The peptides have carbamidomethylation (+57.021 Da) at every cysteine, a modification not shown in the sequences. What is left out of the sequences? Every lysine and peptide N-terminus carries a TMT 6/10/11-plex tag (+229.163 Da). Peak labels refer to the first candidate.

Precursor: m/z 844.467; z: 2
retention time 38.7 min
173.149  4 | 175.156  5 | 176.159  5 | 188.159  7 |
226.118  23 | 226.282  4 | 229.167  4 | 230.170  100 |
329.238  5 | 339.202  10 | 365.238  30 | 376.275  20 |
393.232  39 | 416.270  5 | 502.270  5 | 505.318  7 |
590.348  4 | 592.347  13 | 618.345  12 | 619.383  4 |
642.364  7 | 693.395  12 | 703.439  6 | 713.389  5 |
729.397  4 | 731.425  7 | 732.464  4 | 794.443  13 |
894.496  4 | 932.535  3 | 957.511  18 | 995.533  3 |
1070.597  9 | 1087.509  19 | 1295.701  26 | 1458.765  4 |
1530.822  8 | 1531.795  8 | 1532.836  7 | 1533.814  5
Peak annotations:
- y1 +K, 376.275
- y2 +E, 505.318
- y3 +S, 592.347
- y4 +T, 693.395
- y5 +T, 794.443
- y6 +Y, 957.511
- y7 +I, 1070.597
- y9 +PQ, 1295.701
- b1 +Y, 393.232
- b3 +PQ, 618.345
- b4 +I, 731.425
- b5 +Y, 894.496
- b6 +T, 995.533
- a1, 365.238
- a3, 590.348
- PQ internal, 226.118
- PQI internal, 339.202
- intact tag, 230.170
Suggested sequence: YPQIYTTSEK (prob. 99%)
Elemental formula: C72[13C]8H124N14[15N]2O23
Theoretical neutral mass: 1686.9234 Da
Intensity explained: 73%
Protein: ATPase family AAA domain-containing protein 2 (ATAD2, Q6PL18)
Position in protein: 655-664
Species: Homo sapiens
Measured neutral mass: 1686.919 Da
Order not shown by the fragments: P2-Q3

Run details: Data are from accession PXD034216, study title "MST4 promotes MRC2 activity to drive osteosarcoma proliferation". The sample under study is from Homo sapiens. Cleaved with trypsin. The instrument was Orbitrap Fusion, and the fragmentation method was HCD.